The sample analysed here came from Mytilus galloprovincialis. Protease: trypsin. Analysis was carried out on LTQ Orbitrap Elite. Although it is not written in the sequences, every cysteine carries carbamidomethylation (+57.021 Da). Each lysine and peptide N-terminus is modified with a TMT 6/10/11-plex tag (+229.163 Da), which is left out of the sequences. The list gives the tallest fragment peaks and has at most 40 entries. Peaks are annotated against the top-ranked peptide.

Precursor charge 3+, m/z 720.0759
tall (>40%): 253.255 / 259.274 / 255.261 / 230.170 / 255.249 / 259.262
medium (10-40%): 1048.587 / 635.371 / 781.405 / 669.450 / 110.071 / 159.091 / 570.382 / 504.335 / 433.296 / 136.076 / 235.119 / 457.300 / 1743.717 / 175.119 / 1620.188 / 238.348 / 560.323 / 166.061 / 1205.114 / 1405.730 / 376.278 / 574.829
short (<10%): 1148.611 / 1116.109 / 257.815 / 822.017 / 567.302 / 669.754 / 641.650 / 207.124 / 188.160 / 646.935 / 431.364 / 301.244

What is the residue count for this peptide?
Residue count: 15.

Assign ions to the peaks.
{"376.28": "y1", "433.30": "y2", "504.34": "y3", "635.37": "y4", "457.30": "b2", "570.38": "b3", "669.45": "b4", "1048.59": "b7", "301.24": "a1", "110.07": "imm H", "136.08": "imm Y", "230.17": "cleaved tag"}

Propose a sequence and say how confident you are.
{"VQIVYTDLQPHMAGK": "99%"}

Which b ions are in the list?
b2, b3, b4 and b7.

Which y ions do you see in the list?
y1, y2, y3 and y4.

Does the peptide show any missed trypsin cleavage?
No missed sites.